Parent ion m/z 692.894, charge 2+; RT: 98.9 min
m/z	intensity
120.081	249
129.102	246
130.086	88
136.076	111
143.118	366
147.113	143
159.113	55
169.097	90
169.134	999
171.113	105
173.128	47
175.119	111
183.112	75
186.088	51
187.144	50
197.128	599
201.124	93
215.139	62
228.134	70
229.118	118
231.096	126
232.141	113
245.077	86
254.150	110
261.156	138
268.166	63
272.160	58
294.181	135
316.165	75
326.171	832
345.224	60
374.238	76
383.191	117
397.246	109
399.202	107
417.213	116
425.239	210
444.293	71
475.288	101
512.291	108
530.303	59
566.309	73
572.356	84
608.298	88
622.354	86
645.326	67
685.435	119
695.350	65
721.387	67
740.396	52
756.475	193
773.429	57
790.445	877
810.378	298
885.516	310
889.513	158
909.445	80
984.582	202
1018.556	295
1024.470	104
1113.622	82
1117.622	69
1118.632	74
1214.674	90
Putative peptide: GIPVEVPAFTLNK
Reliability: 99%
PTMs: none
Calculated mass: 1383.7762 Da
Matched intensity: 44%
Backbone bonds with an ion: 10 of 12
Measured neutral mass: 1383.773 Da
Peak identities:
120.081  Imm-F
129.102  y1-H2O
130.086  y1-NH3
143.118  a2
147.113  y1
171.113  b2
261.156  y2
268.166  b3
316.165  internal PAF
326.171  internal PVE
374.238  y3
417.213  internal PAFT
425.239  internal PVEV
475.288  y4
622.354  y5
790.445  y7
889.513  y8
1018.556  y9
1117.622  y10
1118.632  y10 iso1
1214.674  y11

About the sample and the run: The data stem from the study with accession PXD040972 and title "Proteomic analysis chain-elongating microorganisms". A chain-elongating enrichment culture dominated by Clostridium kluyveri was grown in batch bioreactors with ethanol as the only substrate (or with added acetate or butyrate) to test whether the catabolic stoichiometry shifts, for example to direct ethanol-to-hexanoate conversion. Whole-cell shotgun proteomics compared biomass from the inoculum with samples taken at the start of later metabolic phases of the ethanol-only batch, each injected in technical replicate. Sample conditions: organism: Clostridium kluyveri-dominated enrichment culture; material: cell pellet; medium: mineral medium. The protease here was trypsin. Run on Q Exactive, fragmented with HCD.